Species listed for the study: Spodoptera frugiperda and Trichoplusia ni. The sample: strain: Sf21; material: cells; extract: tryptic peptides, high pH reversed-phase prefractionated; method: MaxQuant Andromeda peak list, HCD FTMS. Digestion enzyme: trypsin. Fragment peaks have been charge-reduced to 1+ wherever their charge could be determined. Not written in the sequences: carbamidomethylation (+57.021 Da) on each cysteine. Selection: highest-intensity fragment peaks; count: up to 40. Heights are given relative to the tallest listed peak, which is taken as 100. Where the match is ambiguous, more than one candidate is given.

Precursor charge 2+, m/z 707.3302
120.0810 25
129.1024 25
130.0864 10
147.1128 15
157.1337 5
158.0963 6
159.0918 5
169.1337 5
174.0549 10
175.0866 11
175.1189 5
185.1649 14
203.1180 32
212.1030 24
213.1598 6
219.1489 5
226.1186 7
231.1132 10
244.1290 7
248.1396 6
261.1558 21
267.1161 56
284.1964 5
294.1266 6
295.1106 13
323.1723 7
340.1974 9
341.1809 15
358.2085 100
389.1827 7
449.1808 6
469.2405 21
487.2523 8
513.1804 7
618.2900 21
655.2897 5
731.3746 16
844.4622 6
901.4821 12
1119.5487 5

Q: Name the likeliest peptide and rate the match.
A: M[Oxidation]FW[Dioxidation]GLIMEPNK [90%]

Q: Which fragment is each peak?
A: y3 (358.21) | a2 (267.12) | y1-H2O (129.10) | imm(F) (120.08) | int PN (212.10) | y4-H2O (469.24) | y5 (618.29) | y2 (261.16) | y6 (731.37) | y1 (147.11) | y3-NH3 (341.18) | b2 (295.11) | y8 (901.48) | b2-CH4SO (231.11) | y1-NH3 (130.09) | y3-H2O (340.20) | y4 (487.25) | y2-NH3 (244.13) | int W[Dioxidation]GL (389.18) | b3 (513.18) | y7 (844.46) | b3-CH4SO (449.18) | y9 (1119.55) | int GLI (284.20) | imm(W) (159.09)

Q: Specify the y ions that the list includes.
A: y1, y2, y3, y4, y5, y6, y7, y8 and y9.

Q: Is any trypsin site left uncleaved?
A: None present.